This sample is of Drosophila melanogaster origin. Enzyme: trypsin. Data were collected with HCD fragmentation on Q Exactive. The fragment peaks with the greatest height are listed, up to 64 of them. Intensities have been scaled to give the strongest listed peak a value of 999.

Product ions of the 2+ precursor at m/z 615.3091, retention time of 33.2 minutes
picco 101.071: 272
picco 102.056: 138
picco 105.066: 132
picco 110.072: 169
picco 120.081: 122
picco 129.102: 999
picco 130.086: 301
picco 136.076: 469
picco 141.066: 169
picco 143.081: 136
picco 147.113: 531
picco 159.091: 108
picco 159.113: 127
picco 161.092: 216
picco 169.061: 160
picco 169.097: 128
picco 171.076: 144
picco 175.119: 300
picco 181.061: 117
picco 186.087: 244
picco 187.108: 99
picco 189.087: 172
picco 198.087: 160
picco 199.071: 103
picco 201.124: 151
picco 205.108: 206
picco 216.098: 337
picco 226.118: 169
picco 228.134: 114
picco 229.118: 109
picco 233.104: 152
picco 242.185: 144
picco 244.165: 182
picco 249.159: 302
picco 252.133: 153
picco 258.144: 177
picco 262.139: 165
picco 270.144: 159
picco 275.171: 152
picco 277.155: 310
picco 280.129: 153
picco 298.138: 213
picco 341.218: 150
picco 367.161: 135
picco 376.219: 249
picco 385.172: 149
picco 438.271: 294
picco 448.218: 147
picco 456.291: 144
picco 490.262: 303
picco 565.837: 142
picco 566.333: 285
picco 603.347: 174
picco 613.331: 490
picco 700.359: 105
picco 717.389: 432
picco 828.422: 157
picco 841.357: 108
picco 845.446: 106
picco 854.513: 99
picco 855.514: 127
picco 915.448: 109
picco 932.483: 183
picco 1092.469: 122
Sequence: [-17.0265]-QSVSQNLNTQK (very strong, 99%)
PTMs: cyclisation to pyroglutamate on the N-terminus | Chemical formula: C50H84N16O20 | Calculated mass: 1228.6048 Da | Intensity explained: 41% | Order not shown by the fragments: Q1-S2
Matched peaks: imm(Q) at 101.071; y1-H2O+ at 129.102; y1-NH3+ at 130.086; y1+ at 147.113; a2+ at 171.076; b2-H2O+ at 181.061; b2+ at 199.071; y2-NH3+ at 258.144; a3+ at 270.144; y2+ at 275.171; b3-H2O+ at 280.129; b3+ at 298.138; b4-H2O+ at 367.161; y3+ at 376.219; b4+ at 385.172; y4+ at 490.262; y5+ at 603.347; y6-NH3+ at 700.359; y6+ at 717.389; y7-NH3+ at 828.422; y7+ at 845.446; y8-NH3+ at 915.448; y8+ at 932.483